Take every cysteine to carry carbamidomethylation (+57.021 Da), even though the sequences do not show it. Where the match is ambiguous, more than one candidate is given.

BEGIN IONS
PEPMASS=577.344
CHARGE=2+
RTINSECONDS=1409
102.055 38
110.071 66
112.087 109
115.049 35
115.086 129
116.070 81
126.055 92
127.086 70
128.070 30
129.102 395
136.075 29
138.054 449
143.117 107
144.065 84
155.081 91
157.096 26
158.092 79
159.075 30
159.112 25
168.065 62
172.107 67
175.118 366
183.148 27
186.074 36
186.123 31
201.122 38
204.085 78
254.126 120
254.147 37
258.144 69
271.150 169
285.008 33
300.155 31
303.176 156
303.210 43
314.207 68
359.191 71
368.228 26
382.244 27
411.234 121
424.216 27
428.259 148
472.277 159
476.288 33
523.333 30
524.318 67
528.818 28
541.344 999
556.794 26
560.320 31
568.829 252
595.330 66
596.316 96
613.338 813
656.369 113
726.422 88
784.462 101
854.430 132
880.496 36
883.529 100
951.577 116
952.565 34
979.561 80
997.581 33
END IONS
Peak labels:
ion	m/z
y1	175.118
y4	428.259
y5	541.344
y6	656.369
y7	784.462
y8	883.529
b2	115.049
b3	271.150
b6	613.338
b7	726.422
b9	880.496
b10	979.561
y1-17	158.092
y4-17	411.234
y5-17	524.318
b3-17	254.126
b6-18	595.330
b6-17	596.316
parent-17^2	568.829
int. PG-28	127.086
int. GV-28	129.102
int. PG	155.081
int. GV	157.096
int. PGV	254.147
imm. R-17	112.087
Candidate: GGRVKDLPGVR (almost certain, 99%)
PTMs: none
Chemical formula: C49H88N18O14
Monoisotopic mass: 1152.6727 Da
Explained intensity: 63%
Source protein: Small ribosomal subunit protein uS12 (rpsL, P21472)
Position in protein: 97-107
Taxon: Bacillus subtilis
Neutral mass: 1152.673 Da
Stretches of unproven order: P8-G9

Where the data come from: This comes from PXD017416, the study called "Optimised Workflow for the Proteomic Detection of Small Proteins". Taxonomy: Bacillus subtilis subsp. subtilis str. 168. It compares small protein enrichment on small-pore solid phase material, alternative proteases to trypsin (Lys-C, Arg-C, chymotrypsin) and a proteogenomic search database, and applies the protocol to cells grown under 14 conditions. Recorded for this sample: strain: 168 trp+; material: cells (intracellular proteins); extract: Lys-C digest; method: Q Exactive, HCD. The peptides result from digestion with trypsin. Spectra were acquired by HCD fragmentation.